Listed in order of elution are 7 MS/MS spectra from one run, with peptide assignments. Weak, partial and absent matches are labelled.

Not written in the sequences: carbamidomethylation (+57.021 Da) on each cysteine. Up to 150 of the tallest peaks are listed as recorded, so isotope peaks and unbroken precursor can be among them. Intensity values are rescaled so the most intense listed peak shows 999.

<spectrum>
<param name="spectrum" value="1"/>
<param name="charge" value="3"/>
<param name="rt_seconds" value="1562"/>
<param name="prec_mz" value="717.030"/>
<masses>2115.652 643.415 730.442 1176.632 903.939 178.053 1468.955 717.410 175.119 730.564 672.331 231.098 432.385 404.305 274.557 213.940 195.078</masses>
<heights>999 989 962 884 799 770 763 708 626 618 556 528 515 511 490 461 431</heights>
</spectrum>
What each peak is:
mz,ion
643.42,y5
730.44,y6
1176.63,y11
175.12,y1
672.33,b7
Likeliest peptide: VTEEAAAGKDTSGSNSELLLR isolated at M+1
Match confidence: 90%

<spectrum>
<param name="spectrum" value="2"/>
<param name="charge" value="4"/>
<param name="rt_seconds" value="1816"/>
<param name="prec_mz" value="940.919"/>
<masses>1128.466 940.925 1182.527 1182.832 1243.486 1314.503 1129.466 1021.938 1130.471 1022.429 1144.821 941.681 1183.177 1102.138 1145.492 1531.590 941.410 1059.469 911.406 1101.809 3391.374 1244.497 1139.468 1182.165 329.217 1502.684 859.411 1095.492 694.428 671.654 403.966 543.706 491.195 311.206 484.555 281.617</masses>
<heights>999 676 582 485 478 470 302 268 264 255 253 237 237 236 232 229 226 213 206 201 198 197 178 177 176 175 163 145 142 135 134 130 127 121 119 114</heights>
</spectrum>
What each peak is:
mz,ion
1128.47,y9
1243.49,y10
1314.50,y11
1129.47,y9 isotope
1021.94,y18^2+
1130.47,y9 2nd isotope
911.41,y7
1244.50,y10 isotope
1182.17,y30^3+
329.22,b3
859.41,b14^2+
311.21,b3-H2O
Likeliest peptide: SKLECPVFRPEDCVPGTEKTDAN[Deamidated]GCCTTCTLR isolated at M+1
Match confidence: 60%

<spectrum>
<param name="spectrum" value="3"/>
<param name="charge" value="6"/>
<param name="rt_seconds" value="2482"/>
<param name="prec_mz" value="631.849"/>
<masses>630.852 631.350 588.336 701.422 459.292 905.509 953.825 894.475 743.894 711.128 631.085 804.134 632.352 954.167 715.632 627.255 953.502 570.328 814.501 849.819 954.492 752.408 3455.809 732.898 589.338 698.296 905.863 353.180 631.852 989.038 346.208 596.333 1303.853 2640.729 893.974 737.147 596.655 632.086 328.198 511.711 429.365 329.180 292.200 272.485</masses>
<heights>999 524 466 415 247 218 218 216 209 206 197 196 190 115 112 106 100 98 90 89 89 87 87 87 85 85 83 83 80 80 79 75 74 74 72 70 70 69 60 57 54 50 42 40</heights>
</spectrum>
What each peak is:
mz,ion
588.34,y5
701.42,y6
459.29,y4
953.50,b26^3+
570.33,y5-H2O
814.50,y7
589.34,y5 isotope
346.21,y3
328.20,y3-H2O
329.18,y3-NH3
Likeliest peptide: FSECHLAKVPAHAVITRPETRGDVVSILLELQAK isolated at M+1
Match confidence: 60%

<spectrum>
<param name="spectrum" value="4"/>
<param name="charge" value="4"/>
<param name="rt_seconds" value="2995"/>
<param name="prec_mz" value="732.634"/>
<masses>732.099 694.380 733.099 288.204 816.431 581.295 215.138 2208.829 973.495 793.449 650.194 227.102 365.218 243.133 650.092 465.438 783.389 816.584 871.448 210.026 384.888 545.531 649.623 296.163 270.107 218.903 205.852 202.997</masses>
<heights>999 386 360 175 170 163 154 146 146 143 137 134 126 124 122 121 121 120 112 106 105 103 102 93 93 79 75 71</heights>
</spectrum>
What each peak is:
mz,ion
694.38,y6
816.43,b15^2+
581.30,y5
793.45,y7
365.22,y3
243.13,b4^2+
Likeliest peptide: MPQKVTFKPLTASMAEPEFVLTDFAK isolated at M+1
Match confidence: 60%

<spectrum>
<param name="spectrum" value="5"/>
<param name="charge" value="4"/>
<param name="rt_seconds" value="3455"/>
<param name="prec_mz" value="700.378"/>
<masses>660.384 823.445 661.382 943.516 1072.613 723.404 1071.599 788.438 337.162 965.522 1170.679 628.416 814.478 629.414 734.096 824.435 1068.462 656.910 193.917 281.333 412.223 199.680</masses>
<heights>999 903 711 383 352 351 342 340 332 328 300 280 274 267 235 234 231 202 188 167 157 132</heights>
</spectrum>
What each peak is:
mz,ion
660.38,b7
823.45,b8
661.38,b7 isotope
943.52,y8
723.40,y13^2+
1071.60,y9
788.44,y21^3+
337.16,b4
965.52,b10
1170.68,y10
628.42,y5
814.48,y7
629.41,y5 isotope
412.22,b8^2+
Likeliest peptide: GHAAPILYAAWAEAGFVKEADLINLR isolated at M+2
Match confidence: 90%

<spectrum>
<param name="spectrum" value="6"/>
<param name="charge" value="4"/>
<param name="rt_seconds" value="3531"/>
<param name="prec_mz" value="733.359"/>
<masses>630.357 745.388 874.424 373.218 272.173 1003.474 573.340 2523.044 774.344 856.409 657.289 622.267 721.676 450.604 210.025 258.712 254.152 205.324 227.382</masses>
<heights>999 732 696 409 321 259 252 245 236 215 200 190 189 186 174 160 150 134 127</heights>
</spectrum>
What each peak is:
mz,ion
630.36,y6
745.39,y7
874.42,y8
373.22,y3
272.17,y2
1003.47,y9
573.34,y5
856.41,y8-H2O
Likeliest peptide: GVSPEDMAQLVGKAVTEDVEEDGSITPR isolated at M+1
Match confidence: 90%

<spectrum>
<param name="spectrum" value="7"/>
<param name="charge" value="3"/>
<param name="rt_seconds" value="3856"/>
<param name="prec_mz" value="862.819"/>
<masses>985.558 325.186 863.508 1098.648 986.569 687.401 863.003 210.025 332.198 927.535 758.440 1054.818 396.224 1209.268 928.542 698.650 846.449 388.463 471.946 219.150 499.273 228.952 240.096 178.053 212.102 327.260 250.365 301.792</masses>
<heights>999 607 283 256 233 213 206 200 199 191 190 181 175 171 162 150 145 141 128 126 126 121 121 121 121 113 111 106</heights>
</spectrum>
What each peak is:
mz,ion
985.56,y10
325.19,internal-PLN
1098.65,y11
986.57,y10 isotope
687.40,y6
332.20,b3
758.44,y7
396.22,internal-APLN
Likeliest peptide: LAFVSAGDLAPLNAFIGGLAAQEVLK isolated at M+1
Match confidence: 60%

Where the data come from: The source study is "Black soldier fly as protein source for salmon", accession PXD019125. Species: Salmo salar. The study tested how diets with graded levels of black soldier fly larvae meal or paste, replacing part of the protein of a fishmeal and plant protein control diet, affect gut health, immune response and the skin mucus proteome of pre-smolt Atlantic salmon. Seven diets (two controls, three larvae meal levels, two larvae paste levels) were fed to triplicate tanks for seven weeks, and skin mucus from three fish per diet was analysed by label-free proteomics. Sample conditions: material: skin mucus; time: 7 weeks of feeding. For digestion, trypsin was used. Spectra were acquired by HCD fragmentation; the instrument was Q Exactive.